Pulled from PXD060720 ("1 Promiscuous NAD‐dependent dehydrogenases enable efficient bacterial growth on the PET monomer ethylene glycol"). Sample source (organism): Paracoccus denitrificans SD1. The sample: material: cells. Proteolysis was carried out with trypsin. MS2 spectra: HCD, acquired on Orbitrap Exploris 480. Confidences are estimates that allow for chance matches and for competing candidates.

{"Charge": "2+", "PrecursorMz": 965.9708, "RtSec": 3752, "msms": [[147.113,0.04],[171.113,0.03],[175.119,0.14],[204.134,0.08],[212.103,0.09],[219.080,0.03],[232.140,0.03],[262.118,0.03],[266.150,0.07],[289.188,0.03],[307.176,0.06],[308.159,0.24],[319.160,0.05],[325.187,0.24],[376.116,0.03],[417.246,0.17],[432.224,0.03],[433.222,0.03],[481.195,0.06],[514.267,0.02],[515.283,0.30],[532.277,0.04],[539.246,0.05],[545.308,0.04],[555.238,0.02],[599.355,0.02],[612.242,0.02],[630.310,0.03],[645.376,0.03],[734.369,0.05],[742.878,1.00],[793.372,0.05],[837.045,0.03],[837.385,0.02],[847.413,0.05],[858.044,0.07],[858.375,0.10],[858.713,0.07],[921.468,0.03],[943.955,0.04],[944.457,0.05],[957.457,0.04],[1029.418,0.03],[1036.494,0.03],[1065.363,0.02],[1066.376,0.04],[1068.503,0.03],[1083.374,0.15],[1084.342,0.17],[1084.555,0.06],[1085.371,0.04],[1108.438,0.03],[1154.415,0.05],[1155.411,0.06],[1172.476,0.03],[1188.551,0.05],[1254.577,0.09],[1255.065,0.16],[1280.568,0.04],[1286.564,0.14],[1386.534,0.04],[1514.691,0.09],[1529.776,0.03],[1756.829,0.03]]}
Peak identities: 175.119 y1 +R; 417.246 y3 +IE; 532.277 y4 +D; 742.878 y12^2; 219.080 b2 +SM; 847.413 b7; 944.457 b8 +P; 1514.691 b13; 1756.829 b15 +IE; 514.267 y4-H2O; 734.369 y12-NH3^2; 957.457 p-NH3^2
What it could be: {"SMLDPFRPQTPEDIER": "fairly high"}
Modifications: none | Calculated mass: 1929.9255 Da | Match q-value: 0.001 | Protein: Peptidase S49 (Pden_2309, A1B4F6) | Position in protein: 147-162 | Residues the ladder does not order: S1-M2, L3-D4, P5-R7, Q9-E12, I14-E15
Likely interfering peptide: NPIPPTM(ox)WSYNDAIEDDKYDPEAAK, charge 3, m/z 966.10; its peaks: 147.113 y1; 212.103 b2; 289.188 y3; 325.187 b3; 515.283 y5; 630.310 y6; 793.372 y7; 921.468 y8; 1036.494 y9; 1280.568 y11